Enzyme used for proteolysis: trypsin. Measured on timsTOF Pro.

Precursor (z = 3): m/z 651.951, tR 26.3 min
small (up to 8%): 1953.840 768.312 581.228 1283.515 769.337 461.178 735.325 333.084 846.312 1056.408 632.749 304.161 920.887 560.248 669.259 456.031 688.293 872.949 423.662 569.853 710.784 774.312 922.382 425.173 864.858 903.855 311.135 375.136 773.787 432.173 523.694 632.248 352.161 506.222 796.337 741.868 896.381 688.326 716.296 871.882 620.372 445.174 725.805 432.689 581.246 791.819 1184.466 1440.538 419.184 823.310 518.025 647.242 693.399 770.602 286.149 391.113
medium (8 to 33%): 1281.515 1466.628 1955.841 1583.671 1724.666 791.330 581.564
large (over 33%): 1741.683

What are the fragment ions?
286.149: y2-H2O
304.161: y2
333.084: int C(+57.02)DG
375.136: int VC(+57.02)D
419.184: y3
461.178: int C(+57.02)DGK
506.222: y4
632.248: y10-H2O^2
632.749: y10-NH3^2
716.296: b12-NH3^2
768.312: y6
791.330: y13^2
896.381: y7
920.887: y15^2
1056.408: y8
1184.466: y9
1281.515: y10
1466.628: y12
1724.666: y14-NH3
1741.683: y14
1953.840: prec

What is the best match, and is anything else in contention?
1. LVC(+57.02)DGKPQC(+57.02)QDFSDER | 99%

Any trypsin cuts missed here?
Zero.

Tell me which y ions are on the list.
y2, y3, y4, y6, y7, y8, y9, y10, y12, y13, y14 and y15.

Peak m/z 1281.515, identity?
Assignment for m/z 1281.515: y10, i.e. the last 10 residues (PQCQDFSDER), charge 1+.